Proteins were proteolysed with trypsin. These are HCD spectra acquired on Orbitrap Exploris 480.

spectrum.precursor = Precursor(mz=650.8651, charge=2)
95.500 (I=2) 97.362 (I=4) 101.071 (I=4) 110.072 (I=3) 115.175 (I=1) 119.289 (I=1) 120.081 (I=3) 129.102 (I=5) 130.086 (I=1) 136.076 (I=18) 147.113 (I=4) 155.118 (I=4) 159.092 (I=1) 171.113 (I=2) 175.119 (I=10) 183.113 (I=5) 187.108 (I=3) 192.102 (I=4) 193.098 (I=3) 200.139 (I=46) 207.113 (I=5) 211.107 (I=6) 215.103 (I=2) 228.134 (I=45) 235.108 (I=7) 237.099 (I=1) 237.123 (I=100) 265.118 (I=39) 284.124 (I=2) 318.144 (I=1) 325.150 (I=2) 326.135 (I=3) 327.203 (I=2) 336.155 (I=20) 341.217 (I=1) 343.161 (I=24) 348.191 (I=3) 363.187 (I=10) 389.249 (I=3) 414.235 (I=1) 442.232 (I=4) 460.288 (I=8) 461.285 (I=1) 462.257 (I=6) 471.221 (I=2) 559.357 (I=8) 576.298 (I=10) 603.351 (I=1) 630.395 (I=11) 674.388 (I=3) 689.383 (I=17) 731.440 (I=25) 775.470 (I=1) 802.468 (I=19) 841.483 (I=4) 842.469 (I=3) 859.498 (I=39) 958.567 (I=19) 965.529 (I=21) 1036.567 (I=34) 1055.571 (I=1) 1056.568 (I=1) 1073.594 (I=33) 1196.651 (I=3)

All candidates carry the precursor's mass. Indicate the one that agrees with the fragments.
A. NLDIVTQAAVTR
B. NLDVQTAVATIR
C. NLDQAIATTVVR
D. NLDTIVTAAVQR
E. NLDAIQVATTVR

Choice B (NLDVQTAVATIR). The b and y ions that match come to 5 for A, 12 for B, 6 for C, 5 for D and 5 for E.

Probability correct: 0.99
Peak annotations: 200.14 a(2)+, 228.13 b(2)+, 859.50 y(8)+, 1073.59 y(10)+, 731.44 y(7)+, 343.16 b(3)+, 958.57 y(9)+, 630.40 y(6)+, 175.12 y(1)+, 559.36 y(5)+, 460.29 y(4)+, 211.11 b(2)-NH3+, 101.07 imm. Q, 442.23 b(4)+, 841.48 y(8)-H2O+, 326.14 b(3)-NH3+, 187.11 int(DV-CO), 842.47 y(8)-NH3+, 389.25 y(3)+, 325.15 b(3)-H2O+, 171.11 int(AV), 215.10 int(DV), 1056.57 y(10)-NH3+, 414.24 a(4)+